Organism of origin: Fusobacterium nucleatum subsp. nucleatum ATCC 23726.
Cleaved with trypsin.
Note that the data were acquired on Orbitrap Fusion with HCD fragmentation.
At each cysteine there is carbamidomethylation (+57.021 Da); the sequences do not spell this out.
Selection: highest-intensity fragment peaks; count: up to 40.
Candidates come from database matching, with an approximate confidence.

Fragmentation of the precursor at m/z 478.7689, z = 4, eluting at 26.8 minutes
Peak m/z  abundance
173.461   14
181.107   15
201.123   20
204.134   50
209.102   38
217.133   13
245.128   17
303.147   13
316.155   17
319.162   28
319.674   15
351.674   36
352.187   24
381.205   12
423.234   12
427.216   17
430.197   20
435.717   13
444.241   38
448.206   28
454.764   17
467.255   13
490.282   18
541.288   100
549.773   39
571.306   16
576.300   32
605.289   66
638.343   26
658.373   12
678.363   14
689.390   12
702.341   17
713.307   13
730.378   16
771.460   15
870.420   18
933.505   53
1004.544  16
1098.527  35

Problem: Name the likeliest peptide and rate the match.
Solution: KSDIITLHAPFIKEN(+0.98)GK
Certainty: very high

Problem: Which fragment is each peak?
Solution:
mz,ion
181.107,HA-CO internal
204.134,y2
209.102,HA internal
217.133,PF-CO internal
245.128,PF internal
319.162,y3
381.205,y10^3
423.234,TLHA internal
427.216,b4-NH3
430.197,y4-H2O
444.241,b4
448.206,y4
454.764,b8^2
467.255,y8^2
490.282,b9^2
571.306,y10^2
576.300,y5
658.373,b6
678.363,y12^2
689.390,y6
730.378,PFIKEN(+0.98) internal
771.460,b7
933.505,y8
1004.544,y9

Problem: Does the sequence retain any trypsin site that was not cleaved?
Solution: 2 left uncut: after K1 and K13.

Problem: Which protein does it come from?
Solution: 4-phosphoerythronate dehydrogenase (pdxB, D5RE86), residues 200 to 216.

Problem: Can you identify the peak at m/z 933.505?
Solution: m/z 933.505 is y8: the last 8 residues (PFIKENGK), charge 1+.

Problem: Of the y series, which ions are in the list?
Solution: y2, y3, y4, y5, y6, y8, y9, y10 and y12.